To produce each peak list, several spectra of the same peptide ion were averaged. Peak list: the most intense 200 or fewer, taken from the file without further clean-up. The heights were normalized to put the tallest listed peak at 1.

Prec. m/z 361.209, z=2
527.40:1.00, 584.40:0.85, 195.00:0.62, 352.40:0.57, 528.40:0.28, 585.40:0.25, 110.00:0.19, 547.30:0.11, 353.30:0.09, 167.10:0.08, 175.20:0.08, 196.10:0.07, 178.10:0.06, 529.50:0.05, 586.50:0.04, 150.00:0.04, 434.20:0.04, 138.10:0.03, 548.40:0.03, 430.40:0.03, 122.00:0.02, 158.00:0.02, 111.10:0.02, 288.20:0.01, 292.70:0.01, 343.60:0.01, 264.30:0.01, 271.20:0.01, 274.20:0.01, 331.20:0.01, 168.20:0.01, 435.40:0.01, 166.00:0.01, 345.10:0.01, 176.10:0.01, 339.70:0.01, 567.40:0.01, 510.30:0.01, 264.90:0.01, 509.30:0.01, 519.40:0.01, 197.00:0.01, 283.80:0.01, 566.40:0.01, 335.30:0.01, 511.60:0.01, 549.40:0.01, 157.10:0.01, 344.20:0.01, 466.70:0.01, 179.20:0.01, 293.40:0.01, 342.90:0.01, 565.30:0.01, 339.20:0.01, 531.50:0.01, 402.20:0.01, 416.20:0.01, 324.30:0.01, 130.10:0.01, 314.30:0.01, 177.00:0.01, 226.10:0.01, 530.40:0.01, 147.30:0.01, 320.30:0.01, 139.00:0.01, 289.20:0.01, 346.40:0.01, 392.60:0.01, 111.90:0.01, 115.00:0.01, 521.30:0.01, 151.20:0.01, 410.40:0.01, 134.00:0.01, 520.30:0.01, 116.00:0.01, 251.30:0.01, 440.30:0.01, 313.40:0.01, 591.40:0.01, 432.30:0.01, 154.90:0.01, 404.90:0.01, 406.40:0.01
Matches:
* HGPAAIR	98%
PTMs: none; Chemical formula: C31H52N12O8; Monoisotopic mass: 720.4031 Da; Share of listed intensity explained: 83%; Backbone bonds with an ion: 5 of 6; Protein match: Agmatinase (speB, P60651); Order not fixed by the main ion series: none
Matched peaks: 167.10 (a2+), 175.20 (y1+), 178.10 (b2-NH3+), 195.00 (b2+), 352.40 (precursor-H2O++), 430.40 (y4+), 434.20 (b5+), 435.40 (b5+ isotope), 527.40 (y5+), 528.40 (y5+ isotope), 547.30 (b6+), 548.40 (b6+ isotope), 584.40 (y6+), 585.40 (y6+ isotope)

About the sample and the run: The sample comes from Escherichia coli. Fragmentation was done with CID. Fragments were measured at unit resolution, so match them within 0.5 m/z.